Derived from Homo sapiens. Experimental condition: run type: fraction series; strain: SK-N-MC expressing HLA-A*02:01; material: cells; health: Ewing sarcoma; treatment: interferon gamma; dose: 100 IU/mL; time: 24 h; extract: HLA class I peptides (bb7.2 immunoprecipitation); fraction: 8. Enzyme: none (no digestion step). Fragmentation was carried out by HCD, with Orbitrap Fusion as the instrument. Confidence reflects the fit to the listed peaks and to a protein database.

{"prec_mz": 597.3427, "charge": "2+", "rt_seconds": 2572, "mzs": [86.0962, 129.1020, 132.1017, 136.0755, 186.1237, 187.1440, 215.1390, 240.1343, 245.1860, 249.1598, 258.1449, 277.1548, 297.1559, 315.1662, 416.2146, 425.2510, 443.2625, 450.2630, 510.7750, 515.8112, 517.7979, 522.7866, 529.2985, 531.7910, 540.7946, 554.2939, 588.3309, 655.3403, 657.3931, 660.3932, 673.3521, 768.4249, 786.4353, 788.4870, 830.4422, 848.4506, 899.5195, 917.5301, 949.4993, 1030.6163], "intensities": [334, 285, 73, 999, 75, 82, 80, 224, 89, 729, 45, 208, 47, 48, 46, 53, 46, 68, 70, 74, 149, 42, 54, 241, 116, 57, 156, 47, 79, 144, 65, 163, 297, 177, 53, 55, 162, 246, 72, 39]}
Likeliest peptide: YLEKGKETLL
Posterior probability: 99%
Error: +0.4 ppm
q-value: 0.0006
Protein: HLA class I histocompatibility antigen, alpha chain E (HLA-E, P13747)
Species: Homo sapiens
Residues whose order the peaks leave open: G5-E7
Peak identities: [(132.1017, "y1"), (245.1860, "y2"), (660.3932, "y6"), (788.4870, "y7"), (917.5301, "y8"), (1030.6163, "y9"), (515.8112, "y9²⁺"), (277.1548, "b2"), (848.4506, "b7"), (949.4993, "b8"), (531.7910, "b9²⁺"), (899.5195, "y8-H2O"), (450.2630, "y8-H2O²⁺"), (830.4422, "b7-H2O"), (416.2146, "b7-NH3²⁺"), (522.7866, "b9-H2O²⁺"), (249.1598, "a2"), (186.1237, "int. KG"), (187.1440, "int. TL-CO"), (215.1390, "int. TL"), (240.1343, "int. EK-H2O"), (258.1449, "int. EK"), (297.1559, "int. EKG-H2O"), (315.1662, "int. EKG"), (443.2625, "int. EKGK"), (86.0962, "Imm-L/I"), (136.0755, "Imm-Y")]